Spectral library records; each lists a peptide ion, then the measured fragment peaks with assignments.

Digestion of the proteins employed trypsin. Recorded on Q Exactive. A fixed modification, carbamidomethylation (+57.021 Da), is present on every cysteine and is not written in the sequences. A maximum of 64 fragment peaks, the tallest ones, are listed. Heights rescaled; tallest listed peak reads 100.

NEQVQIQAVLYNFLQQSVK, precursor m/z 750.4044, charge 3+
116.387 12
120.081 26 imm. F
128.947 12
129.102 15 y1-H2O
130.086 15 y1-NH3
136.076 100 imm. Y
147.113 30 y1
170.262 10
187.364 11
189.072 13
242.150 32 internal-QI
244.093 18 b2
333.213 22 y3
355.127 23 b3-NH3
355.249 12
356.686 22
372.153 47 b3
390.153 15
420.716 15
456.234 22
461.272 18 y4
471.220 36 b4
566.261 14
572.306 18 y5-NH3
589.331 27 y5
599.280 35 b5
676.980 14
702.417 38 y6
742.615 12
812.328 13
849.485 25 y7
894.436 25 b8-NH3
911.459 25 b8
963.528 32 y8
1126.589 38 y9
1149.278 13
1339.738 19
Match probability: 99%